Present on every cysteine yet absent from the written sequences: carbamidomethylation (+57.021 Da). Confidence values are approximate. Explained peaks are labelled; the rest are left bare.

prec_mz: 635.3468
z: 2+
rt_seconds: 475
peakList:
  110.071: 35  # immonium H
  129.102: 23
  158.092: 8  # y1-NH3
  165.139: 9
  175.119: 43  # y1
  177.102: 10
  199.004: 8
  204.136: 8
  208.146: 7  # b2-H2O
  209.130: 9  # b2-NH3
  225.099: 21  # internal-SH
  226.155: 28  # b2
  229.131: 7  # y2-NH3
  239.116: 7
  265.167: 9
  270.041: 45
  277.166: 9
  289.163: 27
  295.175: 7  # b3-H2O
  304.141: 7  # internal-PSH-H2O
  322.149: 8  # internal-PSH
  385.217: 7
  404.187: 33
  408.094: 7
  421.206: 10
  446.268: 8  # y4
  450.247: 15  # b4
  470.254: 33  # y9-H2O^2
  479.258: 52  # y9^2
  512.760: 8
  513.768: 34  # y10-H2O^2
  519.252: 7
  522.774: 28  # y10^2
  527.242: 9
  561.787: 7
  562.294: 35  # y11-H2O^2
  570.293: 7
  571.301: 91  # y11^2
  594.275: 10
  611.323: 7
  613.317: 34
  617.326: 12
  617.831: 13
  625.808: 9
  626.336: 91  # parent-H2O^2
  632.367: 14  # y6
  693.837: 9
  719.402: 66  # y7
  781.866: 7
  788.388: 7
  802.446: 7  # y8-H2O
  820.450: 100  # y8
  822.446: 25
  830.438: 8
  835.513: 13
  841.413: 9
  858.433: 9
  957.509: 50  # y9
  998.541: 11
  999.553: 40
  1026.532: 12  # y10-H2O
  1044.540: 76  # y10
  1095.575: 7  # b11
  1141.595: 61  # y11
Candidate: KPSHTSSVSIAR
Estimated confidence: 99%
Modified residues: none | Chemical formula: C53H92N18O18 | Error: -3.7 ppm | Matched intensity: 67% | Bonds covered: 8 of 11 | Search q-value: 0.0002 | Protein: Echinoderm microtubule-associated protein-like 4 (EML4, A0AAA9S0H3) | Residues: 109-120 | Protein's organism: Bos taurus | Order not shown by the fragments: S7-V8, S9-A11

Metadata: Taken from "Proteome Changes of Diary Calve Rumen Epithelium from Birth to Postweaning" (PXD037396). The biological material was derived from Bos taurus. Rumen epithelium ground in liquid nitrogen, lysed in urea buffer, reduced, alkylated, acetone precipitated, trypsin digested and C18 desalted. Label-free nanoLC-MS/MS on a C18 column with a Q Exactive HF, data-dependent top-40 HCD. The sample: strain: Holstein; material: rumen epithelium. The protease used was trypsin. The measurements used Q Exactive HF as the mass spectrometer and HCD for fragmentation.